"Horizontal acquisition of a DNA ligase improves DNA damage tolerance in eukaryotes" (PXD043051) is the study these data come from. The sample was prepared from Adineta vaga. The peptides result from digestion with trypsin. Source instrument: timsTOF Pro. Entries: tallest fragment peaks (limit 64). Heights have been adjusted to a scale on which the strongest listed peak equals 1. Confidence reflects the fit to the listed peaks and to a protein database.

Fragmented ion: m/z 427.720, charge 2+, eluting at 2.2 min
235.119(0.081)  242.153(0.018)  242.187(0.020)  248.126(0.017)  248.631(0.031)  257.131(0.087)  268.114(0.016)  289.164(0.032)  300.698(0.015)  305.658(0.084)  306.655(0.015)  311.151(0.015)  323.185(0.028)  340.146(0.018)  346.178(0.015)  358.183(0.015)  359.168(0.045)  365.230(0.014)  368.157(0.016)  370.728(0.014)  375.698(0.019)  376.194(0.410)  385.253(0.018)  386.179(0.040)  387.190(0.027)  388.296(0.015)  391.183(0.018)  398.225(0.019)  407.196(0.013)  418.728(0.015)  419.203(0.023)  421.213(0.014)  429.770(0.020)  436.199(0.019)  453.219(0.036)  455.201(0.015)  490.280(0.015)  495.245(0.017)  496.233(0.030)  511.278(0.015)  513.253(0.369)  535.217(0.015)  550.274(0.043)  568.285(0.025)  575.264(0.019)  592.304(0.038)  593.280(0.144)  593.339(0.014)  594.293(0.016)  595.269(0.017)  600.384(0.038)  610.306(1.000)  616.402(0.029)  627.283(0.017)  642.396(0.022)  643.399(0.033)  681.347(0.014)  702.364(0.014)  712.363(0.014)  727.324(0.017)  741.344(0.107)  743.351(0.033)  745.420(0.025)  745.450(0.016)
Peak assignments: PH internal 235.119, y5-H2O^2+ 248.126, y5^2+ 257.131, y3 289.164, y6^2+ 305.658, y4-H2O 358.183, y4-NH3 359.168, y4 376.194, prec-NH3^2+ 419.203, y5-H2O 495.245, y5-NH3 496.233, y5 513.253, y6-H2O 592.304, y6-NH3 593.280, y6 610.306, y7 741.344
Peptide candidates:
1. IMPHSGGR - firm, 98%
PTMs: none | Formula: C35H59N13O10S | Intensity explained: 72% | Bonds covered: 5 of 7 | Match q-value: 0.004 | Precursor neutral mass: 853.425 Da | Order taken from the database: G6-R8